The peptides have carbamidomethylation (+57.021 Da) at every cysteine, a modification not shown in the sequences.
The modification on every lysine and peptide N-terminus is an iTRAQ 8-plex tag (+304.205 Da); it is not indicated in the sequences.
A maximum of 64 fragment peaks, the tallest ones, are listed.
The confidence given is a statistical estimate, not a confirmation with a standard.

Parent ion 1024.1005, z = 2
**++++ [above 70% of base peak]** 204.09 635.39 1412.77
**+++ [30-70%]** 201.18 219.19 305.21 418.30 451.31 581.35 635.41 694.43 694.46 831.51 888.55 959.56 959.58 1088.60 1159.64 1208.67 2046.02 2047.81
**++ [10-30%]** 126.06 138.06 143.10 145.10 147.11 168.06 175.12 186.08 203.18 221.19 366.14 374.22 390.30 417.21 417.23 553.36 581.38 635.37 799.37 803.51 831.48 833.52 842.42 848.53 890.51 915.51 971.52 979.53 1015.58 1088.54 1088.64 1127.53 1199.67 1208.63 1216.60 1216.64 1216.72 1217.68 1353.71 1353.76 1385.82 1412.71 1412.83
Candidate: IYLHQEAGPVPSK
Match probability: 99%
Theoretical neutral mass: 2046.1723 Da
Share of listed intensity explained: 36%
Backbone bonds with an ion: 9 of 12
Taxon: Arachis hypogaea
Observed mass: 2046.186 Da
Order not shown by the fragments: Y2-L3, P9-V10, P11-S12
Peak annotations:
| m/z | ion |
|---|---|
| 451.31 | y1 |
| 635.41 | y3 |
| 888.55 | y6 |
| 959.58 | y7 |
| 1088.64 | y8 |
| 1353.76 | y10 |
| 418.30 | b1 |
| 831.51 | b4 |
| 959.56 | b5 |
| 1088.60 | b6 |
| 1159.64 | b7 |
| 1216.64 | b8 |
| 1412.77 | b10 |
| 1199.67 | y9-NH3 |
| 390.30 | a1 |
| 553.36 | a2 |
| 803.51 | a4 |
| 1015.58 | parent-NH3²⁺ |

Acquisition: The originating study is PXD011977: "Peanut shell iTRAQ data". Organism(s): Arachis hypogaea. Digested with trypsin. Spectra from TripleTOF 5600.